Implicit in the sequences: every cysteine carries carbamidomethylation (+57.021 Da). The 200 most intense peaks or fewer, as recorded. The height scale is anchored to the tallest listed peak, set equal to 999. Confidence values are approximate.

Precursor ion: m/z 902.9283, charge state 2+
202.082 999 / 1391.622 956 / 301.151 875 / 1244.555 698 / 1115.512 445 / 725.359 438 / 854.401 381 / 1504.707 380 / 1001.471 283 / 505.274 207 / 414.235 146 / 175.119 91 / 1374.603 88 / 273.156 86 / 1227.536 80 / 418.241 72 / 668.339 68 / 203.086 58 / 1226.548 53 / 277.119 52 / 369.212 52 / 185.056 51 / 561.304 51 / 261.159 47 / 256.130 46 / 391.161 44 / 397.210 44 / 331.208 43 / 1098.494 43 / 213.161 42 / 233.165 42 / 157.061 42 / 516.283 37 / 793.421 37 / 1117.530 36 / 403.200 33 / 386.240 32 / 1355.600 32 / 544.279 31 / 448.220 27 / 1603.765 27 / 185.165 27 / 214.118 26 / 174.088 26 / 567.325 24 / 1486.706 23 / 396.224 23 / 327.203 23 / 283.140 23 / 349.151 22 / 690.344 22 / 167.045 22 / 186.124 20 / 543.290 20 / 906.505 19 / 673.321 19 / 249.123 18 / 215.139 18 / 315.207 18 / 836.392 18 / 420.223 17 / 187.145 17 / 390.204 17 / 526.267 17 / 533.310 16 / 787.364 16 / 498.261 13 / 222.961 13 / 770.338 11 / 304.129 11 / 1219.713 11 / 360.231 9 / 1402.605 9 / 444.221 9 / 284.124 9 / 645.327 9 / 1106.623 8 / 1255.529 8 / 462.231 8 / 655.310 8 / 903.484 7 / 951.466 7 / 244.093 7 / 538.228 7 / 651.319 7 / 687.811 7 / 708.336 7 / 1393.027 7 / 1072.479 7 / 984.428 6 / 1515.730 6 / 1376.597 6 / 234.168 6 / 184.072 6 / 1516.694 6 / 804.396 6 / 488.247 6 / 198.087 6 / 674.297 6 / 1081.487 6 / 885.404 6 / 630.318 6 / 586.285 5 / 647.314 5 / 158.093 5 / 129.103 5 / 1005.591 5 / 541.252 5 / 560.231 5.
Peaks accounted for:
y1 175.119
y3 331.208
y4 418.241
y5 505.274
y6 668.339
y7 725.359
y8 854.401
y9 1001.471
y10 1115.512
y11 1244.555
y12 1391.622
y13 1504.707
y14 1603.765
b2 202.082
b3 301.151
b4 414.235
b5 561.304
b6 690.344
b7 804.396
b8 951.466
y1-NH3 158.093
y5-NH3 488.247
y7-NH3 708.336
y8-H2O 836.392
y10-NH3 1098.494
y11-H2O 1226.548
y11-NH3 1227.536
y12-NH3 1374.603
y13-H2O 1486.706
b2-H2O 184.072
b2-NH3 185.056
b3-H2O 283.140
b3-NH3 284.124
b4-H2O 396.224
b4-NH3 397.210
b5-H2O 543.290
b5-NH3 544.279
b6-NH3 673.321
b7-NH3 787.364
a2 174.088
a3 273.156
a4 386.240
a5 533.310
int(VL-CO) 185.165
int(NV-CO) 186.124
int(VL) 213.161
int(NV) 214.118
int(LF-CO) 233.165
int(EN) 244.093
int(FE-CO) 249.123
int(LF) 261.159
int(FE) 277.119
int(NVL) 327.203
int(VLF) 360.231
int(LFE) 390.204
int(FEN) 391.161
int(FENF) 538.228
b2 isotope 203.086
int(LF-CO) isotope 234.168
Matches:
#1 SNVLFENFEGYSSGVR (very strong, 99%)
PTMs: none; Molecular formula: C80H117N21O27; Calculated mass: 1803.8428 Da; Precursor mass error: -0.4 ppm; Explained intensity: 91%; Bond coverage: 13 of 15; Measured neutral mass: 1803.842 Da

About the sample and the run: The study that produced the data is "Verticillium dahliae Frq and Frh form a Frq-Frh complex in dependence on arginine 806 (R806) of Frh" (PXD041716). Species: Verticillium dahliae JR2. The sample: strain: JR2; material: mycelium; medium: simulated xylem medium; time: 2 days; extract: GFP pull-down eluate. The digestion used trypsin. Which instrument? Q Exactive HF. Fragment peaks have been charge-reduced to 1+ wherever their charge could be determined.